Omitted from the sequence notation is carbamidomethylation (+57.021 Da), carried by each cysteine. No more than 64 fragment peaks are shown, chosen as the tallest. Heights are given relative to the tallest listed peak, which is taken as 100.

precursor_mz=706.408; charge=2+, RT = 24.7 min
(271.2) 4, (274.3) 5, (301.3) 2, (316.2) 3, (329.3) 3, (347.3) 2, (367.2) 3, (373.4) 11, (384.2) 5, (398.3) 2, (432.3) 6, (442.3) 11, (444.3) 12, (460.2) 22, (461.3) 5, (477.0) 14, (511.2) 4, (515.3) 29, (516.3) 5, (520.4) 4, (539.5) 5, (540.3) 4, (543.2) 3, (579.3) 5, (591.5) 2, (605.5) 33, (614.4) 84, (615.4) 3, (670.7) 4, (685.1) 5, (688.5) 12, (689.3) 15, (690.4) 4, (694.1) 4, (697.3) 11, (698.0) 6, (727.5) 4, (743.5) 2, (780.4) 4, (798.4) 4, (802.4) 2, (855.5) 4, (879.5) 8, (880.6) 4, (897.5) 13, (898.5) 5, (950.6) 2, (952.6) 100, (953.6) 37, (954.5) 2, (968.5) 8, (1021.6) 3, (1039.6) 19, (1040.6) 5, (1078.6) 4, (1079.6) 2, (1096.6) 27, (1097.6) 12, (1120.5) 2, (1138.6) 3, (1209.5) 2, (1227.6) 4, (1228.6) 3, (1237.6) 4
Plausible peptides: {"LMQSPQIVAAVVR": "99%"}
Theoretical neutral mass: 1410.8017 Da
Intensity explained: 68%
Bond coverage: 8 of 12
Peptide ends: one end was not made by the enzyme
Interpreted peaks:
274.3  y2
373.4  y3 or b3
432.3  a4
442.3  b4-H2O
444.3  y4
460.2  b4
461.3  b4 iso1
477.0  y9²⁺
515.3  y5
516.3  y5 iso1
540.3  b5-NH3
614.4  y6
615.4  y6 iso1
697.3  precursor-H2O²⁺
727.5  y7
780.4  b7-H2O
798.4  b7
855.5  y8
879.5  b8-H2O
897.5  b8
898.5  b8 iso1
950.6  b9-H2O
952.6  y9
953.6  y9 iso1
968.5  b9
1039.6  b10 or y10
1138.6  b11
1237.6  b12

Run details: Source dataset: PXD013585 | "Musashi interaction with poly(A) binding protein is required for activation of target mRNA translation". This one is from Xenopus laevis. Conditions of this sample: material: oocytes; extract: glutathione pull-down, in-gel tryptic digest. Digested with trypsin. Source instrument: LTQ Orbitrap Velos. Fragment m/z values are accurate only to about 0.5.